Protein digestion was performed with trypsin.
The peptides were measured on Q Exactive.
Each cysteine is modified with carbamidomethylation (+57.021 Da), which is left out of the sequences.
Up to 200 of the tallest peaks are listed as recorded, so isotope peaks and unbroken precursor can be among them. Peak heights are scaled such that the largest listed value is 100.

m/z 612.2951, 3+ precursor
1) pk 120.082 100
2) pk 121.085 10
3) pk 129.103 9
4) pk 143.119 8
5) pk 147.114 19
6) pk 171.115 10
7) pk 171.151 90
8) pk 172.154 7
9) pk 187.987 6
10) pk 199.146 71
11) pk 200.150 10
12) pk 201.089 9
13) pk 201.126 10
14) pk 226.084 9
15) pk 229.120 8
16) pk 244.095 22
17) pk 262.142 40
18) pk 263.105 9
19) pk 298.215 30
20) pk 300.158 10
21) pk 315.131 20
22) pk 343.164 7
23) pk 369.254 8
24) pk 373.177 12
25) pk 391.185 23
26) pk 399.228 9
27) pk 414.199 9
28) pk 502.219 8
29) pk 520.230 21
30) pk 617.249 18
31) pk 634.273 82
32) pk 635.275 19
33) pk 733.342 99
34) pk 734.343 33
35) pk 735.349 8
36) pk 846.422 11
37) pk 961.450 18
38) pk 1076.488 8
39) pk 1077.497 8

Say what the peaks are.
| m/z | ion |
|---|---|
| 120.08 | Imm-F |
| 121.09 | Imm-F M+1 |
| 129.10 | y1-18 |
| 143.12 | internal VA-28 |
| 147.11 | y1 |
| 171.12 | internal VA |
| 171.15 | a2 |
| 172.15 | a2 M+1 |
| 199.15 | b2 |
| 200.15 | b2 M+1 |
| 201.09 | internal AE |
| 201.13 | internal DI-28 |
| 226.08 | internal EN-18 |
| 229.12 | internal DI |
| 244.10 | internal EN |
| 262.14 | y2 |
| 263.11 | internal FD |
| 298.22 | b3 |
| 300.16 | internal VAE |
| 315.13 | internal AEN |
| 343.16 | internal VNE |
| 369.25 | b4 |
| 373.18 | y3-18 |
| 391.19 | y3 |
| 399.23 | internal VVAE |
| 414.20 | internal VAEN |
| 502.22 | y4-18 |
| 520.23 | y4 |
| 617.25 | y5-17 |
| 634.27 | y5 |
| 635.28 | y5 M+1 |
| 733.34 | y6 |
| 734.34 | y6 M+1 |
| 735.35 | y6 M+2 |
| 846.42 | y7 |
| 961.45 | y8 |
| 1076.49 | y9 |
| 1077.50 | y9 M+1 |

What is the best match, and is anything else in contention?
VVVAENFDDIVNEEDK
Certainty: 99%
Not ruled out: none in contention